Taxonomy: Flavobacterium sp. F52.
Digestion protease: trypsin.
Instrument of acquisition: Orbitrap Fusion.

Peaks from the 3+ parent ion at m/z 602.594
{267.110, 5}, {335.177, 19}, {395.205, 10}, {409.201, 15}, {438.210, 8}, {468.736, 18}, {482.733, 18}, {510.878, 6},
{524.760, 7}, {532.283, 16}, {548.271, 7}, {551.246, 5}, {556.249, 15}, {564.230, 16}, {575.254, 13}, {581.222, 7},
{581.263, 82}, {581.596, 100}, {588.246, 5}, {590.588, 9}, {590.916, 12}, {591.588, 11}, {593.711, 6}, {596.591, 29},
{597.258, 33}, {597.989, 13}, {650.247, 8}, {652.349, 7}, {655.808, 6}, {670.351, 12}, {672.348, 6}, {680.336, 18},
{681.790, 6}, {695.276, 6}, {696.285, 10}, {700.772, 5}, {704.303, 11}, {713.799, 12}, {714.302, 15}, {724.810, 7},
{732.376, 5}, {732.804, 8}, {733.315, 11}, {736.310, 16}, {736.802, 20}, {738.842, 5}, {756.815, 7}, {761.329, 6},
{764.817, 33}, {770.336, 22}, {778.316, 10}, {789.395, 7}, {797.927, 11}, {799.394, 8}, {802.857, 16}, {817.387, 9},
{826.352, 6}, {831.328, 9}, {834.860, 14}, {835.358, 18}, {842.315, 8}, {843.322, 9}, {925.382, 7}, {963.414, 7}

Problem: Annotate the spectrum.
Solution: 335.177 is y3 +GMK, 695.276 is y6 +MND, 842.315 is y7 +M(+15.99), 713.799 is y12++, 770.336 is y13++ +L, 834.860 is y14++ +E, 267.110 is b2 +HE, 680.336 is b6, 817.387 is b7 +H, 409.201 is b7++, 482.733 is b8++ +F, 556.249 is b9++ +M(+15.99), 736.310 is b12++ +MND, 764.817 is b13++ +G, 778.316 is y7-CH4SO, 925.382 is y8-CH4SO, 761.329 is y13-H2O++, 802.857 is y14-CH4SO++, 826.352 is y14-NH3++, 799.394 is b7-H2O, 789.395 is a7, 581.263 is p-CH4SO+++, 596.591 is p-H2O+++, 438.210 is int(KGDH), 581.596 is p-CH4SO+++ iso1, 714.302 is y12++ iso1, 835.358 is y14++ iso1

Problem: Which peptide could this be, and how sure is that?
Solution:
#1 HELKGDHFM(+15.99)MNDGMK [good, 95%]